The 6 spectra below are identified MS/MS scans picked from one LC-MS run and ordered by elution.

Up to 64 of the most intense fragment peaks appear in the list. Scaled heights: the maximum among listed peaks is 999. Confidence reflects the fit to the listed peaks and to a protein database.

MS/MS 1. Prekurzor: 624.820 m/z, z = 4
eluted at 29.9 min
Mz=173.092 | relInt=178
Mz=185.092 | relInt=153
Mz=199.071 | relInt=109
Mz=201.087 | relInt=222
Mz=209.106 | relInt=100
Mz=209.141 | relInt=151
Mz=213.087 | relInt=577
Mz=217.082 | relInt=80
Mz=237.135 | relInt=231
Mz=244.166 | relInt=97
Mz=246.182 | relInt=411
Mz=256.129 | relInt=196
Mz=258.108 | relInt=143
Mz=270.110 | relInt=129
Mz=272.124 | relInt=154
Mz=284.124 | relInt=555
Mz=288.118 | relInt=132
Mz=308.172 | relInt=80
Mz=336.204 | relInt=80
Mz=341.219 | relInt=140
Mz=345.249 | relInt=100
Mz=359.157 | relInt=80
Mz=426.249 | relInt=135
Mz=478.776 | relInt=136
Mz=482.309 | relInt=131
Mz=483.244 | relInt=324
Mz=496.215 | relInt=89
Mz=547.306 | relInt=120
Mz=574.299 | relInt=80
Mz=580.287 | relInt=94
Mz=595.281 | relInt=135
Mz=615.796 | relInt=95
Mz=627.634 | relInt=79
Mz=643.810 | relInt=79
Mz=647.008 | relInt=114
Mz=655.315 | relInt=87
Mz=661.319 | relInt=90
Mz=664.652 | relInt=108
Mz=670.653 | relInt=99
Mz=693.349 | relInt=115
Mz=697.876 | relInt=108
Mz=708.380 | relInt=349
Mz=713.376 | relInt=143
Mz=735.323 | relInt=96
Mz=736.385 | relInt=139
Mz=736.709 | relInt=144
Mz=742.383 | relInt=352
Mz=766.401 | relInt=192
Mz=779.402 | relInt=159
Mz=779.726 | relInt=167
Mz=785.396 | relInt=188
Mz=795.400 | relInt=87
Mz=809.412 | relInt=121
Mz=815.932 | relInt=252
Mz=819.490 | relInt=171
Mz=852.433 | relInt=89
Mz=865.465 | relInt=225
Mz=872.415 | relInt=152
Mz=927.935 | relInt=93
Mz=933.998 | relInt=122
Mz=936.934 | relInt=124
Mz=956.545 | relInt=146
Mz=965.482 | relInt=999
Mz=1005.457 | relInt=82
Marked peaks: {"y2": 246.182, "int. AES-H2O": 270.110, "b3": 272.124, "int. AES": 288.118, "int. AHV": 308.172, "int. HVV": 336.204, "y3": 345.249, "b4": 359.157, "y8^2+": 478.776, "y4": 482.309, "b10^2+": 483.244, "y9^2+": 547.306, "y12^2+": 697.876, "y19^3+": 713.376, "y20^3+": 742.383, "y13^2+": 766.401, "y21^3+": 785.396, "y14^2+": 815.932, "y7": 819.490, "y15^2+": 865.465, "y16^2+": 933.998, "y8": 956.545, "b10": 965.482}
Candidates, best first:
1) AAESAEAHVVHATEHHTVHHVVK [99%]
Taxon: Caenorhabditis elegans; Residues the ladder does not order: A5-A7, A12-E14, T17-H19, V22-K23

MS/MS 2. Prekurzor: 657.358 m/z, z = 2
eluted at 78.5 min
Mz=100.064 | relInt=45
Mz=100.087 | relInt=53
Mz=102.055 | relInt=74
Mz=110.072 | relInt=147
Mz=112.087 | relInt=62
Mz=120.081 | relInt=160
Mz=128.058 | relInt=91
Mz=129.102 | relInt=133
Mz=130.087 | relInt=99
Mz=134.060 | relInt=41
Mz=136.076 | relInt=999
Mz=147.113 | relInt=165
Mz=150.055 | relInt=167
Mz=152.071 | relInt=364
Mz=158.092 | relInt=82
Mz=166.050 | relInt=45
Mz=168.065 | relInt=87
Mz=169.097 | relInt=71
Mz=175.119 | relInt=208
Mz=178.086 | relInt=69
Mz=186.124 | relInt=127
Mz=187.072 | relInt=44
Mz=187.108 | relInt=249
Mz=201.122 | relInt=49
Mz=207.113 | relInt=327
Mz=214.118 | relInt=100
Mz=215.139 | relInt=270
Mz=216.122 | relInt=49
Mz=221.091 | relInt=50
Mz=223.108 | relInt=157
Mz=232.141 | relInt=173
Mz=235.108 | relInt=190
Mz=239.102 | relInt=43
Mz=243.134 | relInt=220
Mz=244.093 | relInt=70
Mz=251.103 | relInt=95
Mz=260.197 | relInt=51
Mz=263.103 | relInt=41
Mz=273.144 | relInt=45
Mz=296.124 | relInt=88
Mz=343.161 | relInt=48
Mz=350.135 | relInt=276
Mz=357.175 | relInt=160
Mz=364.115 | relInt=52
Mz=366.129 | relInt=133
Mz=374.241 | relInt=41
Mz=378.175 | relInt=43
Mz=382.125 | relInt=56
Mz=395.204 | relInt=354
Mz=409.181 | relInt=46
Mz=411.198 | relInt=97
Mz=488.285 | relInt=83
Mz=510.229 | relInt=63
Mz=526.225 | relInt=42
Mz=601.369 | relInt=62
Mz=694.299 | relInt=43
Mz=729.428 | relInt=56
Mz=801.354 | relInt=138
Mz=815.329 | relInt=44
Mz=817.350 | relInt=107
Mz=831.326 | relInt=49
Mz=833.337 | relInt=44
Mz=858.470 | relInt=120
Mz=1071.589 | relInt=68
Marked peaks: {"imm(E)": 102.055, "y1-H2O": 129.102, "y1-NH3": 130.087, "y1": 147.113, "a2": 215.139, "b2": 243.134, "y2": 260.197, "b3": 357.175, "y3": 374.241, "y4": 488.285, "y5": 601.369, "y6": 729.428, "y7": 858.470, "y9": 1071.589}
Candidates, best first:
1) IENVEQLNNLK [99%]
Taxon: Caenorhabditis elegans; Residues the ladder does not order: I1-E2

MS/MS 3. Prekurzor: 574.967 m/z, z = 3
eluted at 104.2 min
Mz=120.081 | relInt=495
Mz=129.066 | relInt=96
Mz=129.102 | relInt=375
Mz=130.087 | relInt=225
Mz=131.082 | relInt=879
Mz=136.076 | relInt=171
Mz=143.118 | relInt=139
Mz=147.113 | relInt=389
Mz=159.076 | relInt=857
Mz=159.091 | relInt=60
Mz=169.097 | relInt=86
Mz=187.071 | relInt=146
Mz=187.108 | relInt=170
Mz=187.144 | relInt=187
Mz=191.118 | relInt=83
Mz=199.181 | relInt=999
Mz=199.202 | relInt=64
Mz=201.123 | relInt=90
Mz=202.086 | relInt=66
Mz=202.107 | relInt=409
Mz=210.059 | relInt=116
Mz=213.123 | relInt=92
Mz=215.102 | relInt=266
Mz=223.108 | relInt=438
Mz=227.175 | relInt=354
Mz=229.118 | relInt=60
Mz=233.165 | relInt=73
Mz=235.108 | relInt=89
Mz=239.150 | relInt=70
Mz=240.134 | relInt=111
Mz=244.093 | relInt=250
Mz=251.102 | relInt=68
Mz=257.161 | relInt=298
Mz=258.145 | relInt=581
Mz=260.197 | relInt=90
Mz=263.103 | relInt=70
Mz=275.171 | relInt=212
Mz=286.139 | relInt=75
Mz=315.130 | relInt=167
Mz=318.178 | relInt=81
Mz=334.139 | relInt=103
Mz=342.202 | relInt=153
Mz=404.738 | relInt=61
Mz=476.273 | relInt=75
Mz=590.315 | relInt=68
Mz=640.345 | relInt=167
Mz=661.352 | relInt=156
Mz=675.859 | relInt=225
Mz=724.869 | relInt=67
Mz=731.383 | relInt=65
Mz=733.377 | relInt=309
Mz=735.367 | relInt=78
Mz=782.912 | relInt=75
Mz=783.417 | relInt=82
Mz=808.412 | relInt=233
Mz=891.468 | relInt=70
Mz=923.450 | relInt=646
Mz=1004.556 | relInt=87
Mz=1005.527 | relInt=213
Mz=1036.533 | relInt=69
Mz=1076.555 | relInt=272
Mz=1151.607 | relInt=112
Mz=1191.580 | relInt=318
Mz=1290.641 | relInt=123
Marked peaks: {"imm(F)": 120.081, "y1-H2O": 129.102, "y1-NH3": 130.087, "a2": 131.082, "y1": 147.113, "b2": 159.076, "b3-H2O": 240.134, "int. DAG": 244.093, "y2-H2O": 257.161, "b3": 258.145, "y2": 275.171, "int. AVD": 286.139, "int. DAGA": 315.130, "y11^2+": 640.345, "y12^2+": 675.859, "b14^2+": 724.869, "y13^2+": 733.377, "y6": 735.367, "y14^2+": 782.912, "y14^2+ iso1": 783.417, "y7": 891.468, "y8": 1004.556}
Candidates, best first:
1) SAVDAGAFIRPTFDQK [99%]
Taxon: Caenorhabditis elegans; Residues the ladder does not order: S1-A2, G6-F8, P11-D14
Further peaks fit a co-eluting peptide: LLDFANSEIK, 2+, precursor 575.31. Ions: b2 227.175, y2 260.197, b3 342.202, y4 476.273, y5 590.315, y6 661.352, y8 923.450, y9 1036.533

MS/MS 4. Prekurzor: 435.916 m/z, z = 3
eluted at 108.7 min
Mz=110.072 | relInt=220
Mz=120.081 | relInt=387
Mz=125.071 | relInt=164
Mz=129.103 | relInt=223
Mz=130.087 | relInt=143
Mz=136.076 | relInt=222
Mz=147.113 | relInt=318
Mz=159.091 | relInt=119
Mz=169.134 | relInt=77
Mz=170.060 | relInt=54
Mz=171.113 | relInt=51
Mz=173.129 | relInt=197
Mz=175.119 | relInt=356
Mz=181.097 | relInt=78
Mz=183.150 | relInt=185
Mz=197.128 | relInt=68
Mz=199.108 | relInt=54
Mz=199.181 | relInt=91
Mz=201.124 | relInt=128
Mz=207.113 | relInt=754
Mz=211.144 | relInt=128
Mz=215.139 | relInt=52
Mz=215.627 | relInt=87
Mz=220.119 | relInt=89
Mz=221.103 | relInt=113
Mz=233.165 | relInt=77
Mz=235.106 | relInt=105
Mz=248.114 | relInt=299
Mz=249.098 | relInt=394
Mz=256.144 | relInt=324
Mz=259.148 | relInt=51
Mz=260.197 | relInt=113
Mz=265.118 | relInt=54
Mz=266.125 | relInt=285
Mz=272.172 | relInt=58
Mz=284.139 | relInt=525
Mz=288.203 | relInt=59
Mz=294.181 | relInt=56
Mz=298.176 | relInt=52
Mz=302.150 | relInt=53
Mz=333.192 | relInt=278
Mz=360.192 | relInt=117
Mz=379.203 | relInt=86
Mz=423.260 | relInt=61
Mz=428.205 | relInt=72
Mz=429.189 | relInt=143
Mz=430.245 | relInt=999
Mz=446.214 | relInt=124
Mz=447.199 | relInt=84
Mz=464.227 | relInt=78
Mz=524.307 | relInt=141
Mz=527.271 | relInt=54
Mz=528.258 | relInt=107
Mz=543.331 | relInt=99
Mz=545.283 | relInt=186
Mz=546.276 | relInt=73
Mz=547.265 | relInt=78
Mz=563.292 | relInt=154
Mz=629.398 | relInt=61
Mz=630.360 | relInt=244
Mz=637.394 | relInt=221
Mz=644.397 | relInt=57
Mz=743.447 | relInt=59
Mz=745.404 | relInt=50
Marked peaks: {"imm(H)": 110.072, "y1-H2O": 129.103, "y1-NH3": 130.087, "y1": 147.113, "imm(W)": 159.091, "int. PT-CO": 171.113, "int. TV-CO": 173.129, "int. PT-H2O": 181.097, "int. LP-CO": 183.150, "int. PT": 199.108, "int. TV": 201.124, "y3-NH3^2+": 207.113, "int. LP": 211.144, "y3^2+": 215.627, "b2-H2O": 248.114, "b2-NH3": 249.098, "int. PW-CO": 256.144, "b2": 266.125, "y4^2+": 272.172, "int. PW": 284.139, "int. PTV": 298.176, "y2": 333.192, "y3": 430.245, "b4-H2O": 446.214, "b4-NH3": 447.199, "b4": 464.227, "y4": 543.331, "b5-H2O": 545.283, "b5": 563.292, "y5": 630.360, "y6": 743.447, "b7-H2O": 745.404}
Candidates, best first:
1) QHPTVLSLPWK [99%]
Taxon: Caenorhabditis elegans; Residues the ladder does not order: Q1-H2, P3-T4

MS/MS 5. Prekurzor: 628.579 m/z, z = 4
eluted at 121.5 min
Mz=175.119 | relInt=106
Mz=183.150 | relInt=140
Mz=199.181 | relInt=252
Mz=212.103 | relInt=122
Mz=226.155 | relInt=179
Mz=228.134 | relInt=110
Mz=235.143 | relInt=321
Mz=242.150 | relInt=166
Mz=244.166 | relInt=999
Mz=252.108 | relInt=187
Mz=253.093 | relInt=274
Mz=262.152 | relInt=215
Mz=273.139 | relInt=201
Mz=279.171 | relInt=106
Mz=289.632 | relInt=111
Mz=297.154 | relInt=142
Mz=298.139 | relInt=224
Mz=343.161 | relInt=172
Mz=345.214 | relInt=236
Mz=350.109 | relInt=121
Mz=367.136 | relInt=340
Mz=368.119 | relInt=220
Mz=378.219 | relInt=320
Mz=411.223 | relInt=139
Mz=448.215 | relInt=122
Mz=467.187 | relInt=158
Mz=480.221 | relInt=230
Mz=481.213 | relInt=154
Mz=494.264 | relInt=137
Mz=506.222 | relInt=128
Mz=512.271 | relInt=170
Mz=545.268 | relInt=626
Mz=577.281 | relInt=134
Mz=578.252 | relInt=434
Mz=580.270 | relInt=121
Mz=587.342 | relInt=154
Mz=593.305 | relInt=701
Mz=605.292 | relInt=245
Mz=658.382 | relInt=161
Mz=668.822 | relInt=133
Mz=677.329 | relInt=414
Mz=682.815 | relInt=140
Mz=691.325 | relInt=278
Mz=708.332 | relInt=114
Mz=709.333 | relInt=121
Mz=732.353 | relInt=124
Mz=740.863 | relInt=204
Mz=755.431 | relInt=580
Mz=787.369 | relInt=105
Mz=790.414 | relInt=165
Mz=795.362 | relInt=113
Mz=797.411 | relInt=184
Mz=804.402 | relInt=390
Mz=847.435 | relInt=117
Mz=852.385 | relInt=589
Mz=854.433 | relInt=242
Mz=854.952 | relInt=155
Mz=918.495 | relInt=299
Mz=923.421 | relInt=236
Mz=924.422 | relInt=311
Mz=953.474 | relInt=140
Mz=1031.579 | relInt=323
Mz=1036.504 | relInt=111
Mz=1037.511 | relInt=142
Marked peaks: {"a2": 199.181, "y2-H2O": 226.155, "y2": 244.166, "b5^2+": 297.154, "int. PAE": 298.139, "y3": 345.214, "int. NHD": 367.136, "int. DDH": 368.119, "y7^2+": 378.219, "int. PAEL": 411.223, "int. DDHV": 467.187, "int. LNHD": 480.221, "int. PAELT": 512.271, "y5": 587.342, "b5": 593.305, "y6": 658.382, "int. PIDDHV": 677.329, "b12-NH3^2+": 682.815, "b12^2+": 691.325, "b13-NH3^2+": 732.353, "b13^2+": 740.863, "y7": 755.431, "b7-NH3": 787.369, "b14^2+": 797.411, "b7": 804.402, "y8": 918.495, "y9": 1031.579}
Candidates, best first:
1) LLNHDPNPIDDHVIYPAELTPK [90%]
Taxon: Caenorhabditis elegans; Residues the ladder does not order: L1-D5, P6-N7, P8-H12, E18-L19, P21-K22
Further peaks fit a co-eluting peptide: VYDAGVIQLAGSYPGESR, 3+, precursor 627.99. Ions: y1 175.119, y2 262.152, y4 448.215, b5 506.222, y5 545.268, b6 605.292, y6 708.332, y7 795.362, y8 852.385, y9 923.421, y10 1036.504

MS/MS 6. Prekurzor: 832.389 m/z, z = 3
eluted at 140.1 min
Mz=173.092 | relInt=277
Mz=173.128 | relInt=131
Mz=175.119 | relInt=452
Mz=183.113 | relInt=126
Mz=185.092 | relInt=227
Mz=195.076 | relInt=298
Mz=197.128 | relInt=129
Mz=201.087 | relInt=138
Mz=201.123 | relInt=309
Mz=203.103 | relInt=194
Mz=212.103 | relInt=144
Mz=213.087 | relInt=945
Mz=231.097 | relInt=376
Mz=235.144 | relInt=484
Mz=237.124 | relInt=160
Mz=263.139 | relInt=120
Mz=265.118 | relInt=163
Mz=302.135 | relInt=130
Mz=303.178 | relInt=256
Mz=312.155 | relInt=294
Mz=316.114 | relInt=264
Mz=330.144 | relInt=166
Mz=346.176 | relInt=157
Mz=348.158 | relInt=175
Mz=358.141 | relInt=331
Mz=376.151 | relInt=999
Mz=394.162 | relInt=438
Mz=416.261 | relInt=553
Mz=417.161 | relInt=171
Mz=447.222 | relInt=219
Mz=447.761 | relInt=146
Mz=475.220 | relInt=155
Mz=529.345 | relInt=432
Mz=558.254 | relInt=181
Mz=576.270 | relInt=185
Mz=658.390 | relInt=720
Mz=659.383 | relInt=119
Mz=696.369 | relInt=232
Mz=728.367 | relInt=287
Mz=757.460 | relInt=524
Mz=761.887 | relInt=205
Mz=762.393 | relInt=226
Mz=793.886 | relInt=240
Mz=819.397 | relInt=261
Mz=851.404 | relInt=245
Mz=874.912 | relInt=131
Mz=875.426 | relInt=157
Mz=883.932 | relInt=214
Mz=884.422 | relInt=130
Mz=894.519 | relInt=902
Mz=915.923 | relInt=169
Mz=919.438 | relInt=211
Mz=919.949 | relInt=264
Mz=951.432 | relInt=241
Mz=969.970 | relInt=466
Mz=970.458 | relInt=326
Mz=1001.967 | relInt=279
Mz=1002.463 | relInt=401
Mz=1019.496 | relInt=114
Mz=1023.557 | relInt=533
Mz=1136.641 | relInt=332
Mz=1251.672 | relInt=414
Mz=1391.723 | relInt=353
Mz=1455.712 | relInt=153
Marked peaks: {"int. TA": 173.092, "int. VT-CO": 173.128, "y1": 175.119, "int. VT-H2O": 183.113, "int. AE": 201.087, "int. VT": 201.123, "a2": 203.103, "b2-H2O": 213.087, "b2": 231.097, "int. YV-CO": 235.144, "int. TY-CO": 237.124, "int. YV": 263.139, "int. TY": 265.118, "int. TAE": 302.135, "y2": 303.178, "int. AED": 316.114, "b3-H2O": 376.151, "b3": 394.162, "y3": 416.261, "int. TAED": 417.161, "y7^2+": 447.761, "b4-H2O": 475.220, "y4": 529.345, "b5-H2O": 576.270, "y5": 658.390, "y12-CH4SO^2+": 696.369, "y12^2+": 728.367, "y6": 757.460, "y13-CH4SO^2+": 761.887, "y13-CH4SO^2+ iso1": 762.393, "y13^2+": 793.886, "y14-CH4SO^2+": 819.397, "y14^2+": 851.404, "y7": 894.519, "y15^2+": 915.923, "y16-CH4SO^2+": 919.438, "y16^2+": 951.432, "y17-CH4SO^2+": 969.970, "y17^2+": 1001.967, "y17^2+ iso1": 1002.463, "y8": 1023.557, "y9": 1136.641, "y10": 1251.672, "y12-CH4SO": 1391.723, "y12": 1455.712}
Candidates, best first:
1) ETYVTAEDMGM[Oxidation]DLEHVEILQR [95%]
Taxon: Caenorhabditis elegans; Residues the ladder does not order: E1-T2, G10-M11

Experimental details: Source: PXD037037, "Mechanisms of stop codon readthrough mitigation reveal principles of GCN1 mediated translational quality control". Species in the dataset: Caenorhabditis elegans and Homo sapiens. Enzyme: trypsin. Peptides were fragmented with HCD and the spectra were recorded on Q Exactive HF.